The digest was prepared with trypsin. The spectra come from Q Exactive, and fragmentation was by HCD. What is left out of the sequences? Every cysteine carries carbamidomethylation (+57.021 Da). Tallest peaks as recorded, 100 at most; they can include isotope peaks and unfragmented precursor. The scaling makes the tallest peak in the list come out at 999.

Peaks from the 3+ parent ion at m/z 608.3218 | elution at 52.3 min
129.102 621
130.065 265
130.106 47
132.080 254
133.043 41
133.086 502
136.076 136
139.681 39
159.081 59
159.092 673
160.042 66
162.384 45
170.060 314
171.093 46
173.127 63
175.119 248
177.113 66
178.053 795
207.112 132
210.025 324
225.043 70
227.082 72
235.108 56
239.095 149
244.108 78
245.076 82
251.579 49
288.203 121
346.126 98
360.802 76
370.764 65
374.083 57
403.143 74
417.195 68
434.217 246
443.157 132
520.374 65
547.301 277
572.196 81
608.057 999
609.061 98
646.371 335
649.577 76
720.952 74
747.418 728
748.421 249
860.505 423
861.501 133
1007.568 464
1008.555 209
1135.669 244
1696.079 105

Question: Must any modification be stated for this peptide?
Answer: No, nothing to report.

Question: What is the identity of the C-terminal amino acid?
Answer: Residue: arginine (R).

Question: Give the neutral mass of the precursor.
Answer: 1821.944 Da, i.e. (m/z − 1.00728) × 3.

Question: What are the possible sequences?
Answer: WGTDEVKFLTVLCVR 99%

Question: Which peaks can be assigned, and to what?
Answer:
immonium C(cam)	133.04
immonium W	159.09
y(1)	175.12
b(2)	244.11
internal DE	245.08
internal TDE	346.13
internal GTDE	403.14
y(3)-NH3	417.20
y(3)	434.22
y(4)	547.30
y(5)	646.37
y(6)	747.42
y(6) M+1	748.42
y(7)	860.51
y(7) M+1	861.50
y(8)	1007.57
y(9)	1135.67

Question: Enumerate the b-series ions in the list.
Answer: b2.

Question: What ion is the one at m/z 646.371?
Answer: Assignment for m/z 646.371: y(5), i.e. the last 5 residues (VLCVR), charge 1+.